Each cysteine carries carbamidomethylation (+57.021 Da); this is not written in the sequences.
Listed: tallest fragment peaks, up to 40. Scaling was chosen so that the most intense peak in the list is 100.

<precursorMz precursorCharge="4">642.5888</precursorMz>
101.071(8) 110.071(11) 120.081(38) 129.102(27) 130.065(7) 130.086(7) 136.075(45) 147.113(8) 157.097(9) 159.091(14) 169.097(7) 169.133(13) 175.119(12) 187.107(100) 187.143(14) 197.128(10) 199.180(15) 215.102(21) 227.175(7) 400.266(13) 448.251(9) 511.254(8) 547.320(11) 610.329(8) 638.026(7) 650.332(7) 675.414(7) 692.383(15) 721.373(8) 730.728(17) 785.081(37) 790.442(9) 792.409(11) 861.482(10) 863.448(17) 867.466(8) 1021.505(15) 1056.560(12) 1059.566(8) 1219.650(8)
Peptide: DVYDYLRPIALNLCADKVSSVR
Match probability: 0.99
Error: +1.8 ppm; Protein's organism: Homo sapiens; Measured neutral mass: 2566.326 Da; Stretches of unproven order: D1-V2, L6-L13, S19-V21
Marked peaks: 175.119 = y1; 448.251 = y4; 547.320 = y5; 675.414 = y6; 790.442 = y7; 861.482 = y8; 1021.505 = y9; 511.254 = y9++; 638.026 = y17+++; 692.383 = y18+++; 730.728 = y19+++; 785.081 = y20+++; 215.102 = b2; 187.107 = a2; 136.075 = Y immonium

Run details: Species sampled: Homo sapiens. Proteins were cut into peptides with trypsin. Fragmentation method: HCD.